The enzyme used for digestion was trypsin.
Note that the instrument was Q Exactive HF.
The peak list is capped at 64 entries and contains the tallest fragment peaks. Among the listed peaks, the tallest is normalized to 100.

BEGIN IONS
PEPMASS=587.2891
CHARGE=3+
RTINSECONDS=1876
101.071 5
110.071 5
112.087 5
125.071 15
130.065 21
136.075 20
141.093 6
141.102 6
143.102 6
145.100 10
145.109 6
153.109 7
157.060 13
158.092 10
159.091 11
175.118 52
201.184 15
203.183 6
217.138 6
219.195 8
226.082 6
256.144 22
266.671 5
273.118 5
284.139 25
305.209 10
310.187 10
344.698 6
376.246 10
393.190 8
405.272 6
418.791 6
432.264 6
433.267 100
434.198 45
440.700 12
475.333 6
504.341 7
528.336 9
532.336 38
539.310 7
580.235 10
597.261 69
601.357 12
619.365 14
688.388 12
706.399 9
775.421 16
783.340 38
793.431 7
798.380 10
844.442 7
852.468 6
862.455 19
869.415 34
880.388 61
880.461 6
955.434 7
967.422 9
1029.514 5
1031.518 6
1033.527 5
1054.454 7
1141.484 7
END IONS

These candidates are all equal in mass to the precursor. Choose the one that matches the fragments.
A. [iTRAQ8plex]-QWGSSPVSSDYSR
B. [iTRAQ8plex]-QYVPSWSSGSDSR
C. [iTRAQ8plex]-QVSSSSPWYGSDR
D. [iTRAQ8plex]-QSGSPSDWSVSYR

[iTRAQ8plex]-QVSSSSPWYGSDR, listed as C.

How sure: high, 99%
Identified fragments: 433.267 (b1); 597.261 (y5); 880.388 (y7); 175.118 (y1); 434.198 (y4); 532.336 (b2); 783.340 (y6); 284.139 (int(PW)); 256.144 (int(PW-CO)); 136.075 (imm Y); 862.455 (b6-H2O); 775.421 (b5-H2O); 619.365 (b3); 440.700 (y7 2+); 601.357 (b3-H2O); 688.388 (b4-H2O); 159.091 (imm W); 580.235 (y5-NH3); 158.092 (y1-NH3); 305.209 (whole tag); 706.399 (b4); 967.422 (y8); 793.431 (b5); 1054.454 (y9); 504.341 (a2); 1141.484 (y10); 405.272 (a1); 880.461 (b6); 852.468 (a6); 273.118 (y2-NH3); 112.087 (imm R-NH3); 101.071 (imm Q)